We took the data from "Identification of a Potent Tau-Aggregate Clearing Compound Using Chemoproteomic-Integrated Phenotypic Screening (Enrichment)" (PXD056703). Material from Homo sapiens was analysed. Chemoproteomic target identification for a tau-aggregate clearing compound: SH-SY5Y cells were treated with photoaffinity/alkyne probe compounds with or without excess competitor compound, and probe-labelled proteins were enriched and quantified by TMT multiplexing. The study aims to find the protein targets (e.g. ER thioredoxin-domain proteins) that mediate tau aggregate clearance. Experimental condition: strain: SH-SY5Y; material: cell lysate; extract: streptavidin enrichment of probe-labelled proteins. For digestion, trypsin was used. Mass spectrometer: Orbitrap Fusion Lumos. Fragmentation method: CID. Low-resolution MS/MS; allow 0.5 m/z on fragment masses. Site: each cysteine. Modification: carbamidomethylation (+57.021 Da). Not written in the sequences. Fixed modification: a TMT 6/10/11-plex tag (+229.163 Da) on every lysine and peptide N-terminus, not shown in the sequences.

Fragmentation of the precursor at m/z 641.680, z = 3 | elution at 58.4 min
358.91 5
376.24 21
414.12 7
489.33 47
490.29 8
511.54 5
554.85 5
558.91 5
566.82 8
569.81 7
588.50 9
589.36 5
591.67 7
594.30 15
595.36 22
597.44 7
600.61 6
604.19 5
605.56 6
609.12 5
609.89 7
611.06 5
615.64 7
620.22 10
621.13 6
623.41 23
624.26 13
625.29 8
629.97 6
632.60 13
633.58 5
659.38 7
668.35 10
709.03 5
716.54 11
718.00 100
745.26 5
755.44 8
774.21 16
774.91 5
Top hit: ETNM(ox)QDGSVQVIK - 90%
PTMs: oxidation on M4; Chemical formula: C75[13C]8H141N19[15N]2O28S; Explained intensity: 48%; Order not fixed by the main ion series: E1-V9
Ions assigned:
* 376.24 = y(1)
* 489.33 = y(2)
* 588.50 = y(3)
* 716.54 = y(4)
* 668.35 = b(10)(2+)
* 718.00 = b(11)(2+)
* 595.36 = b(9)-18(2+)
* 490.29 = y(2) M+1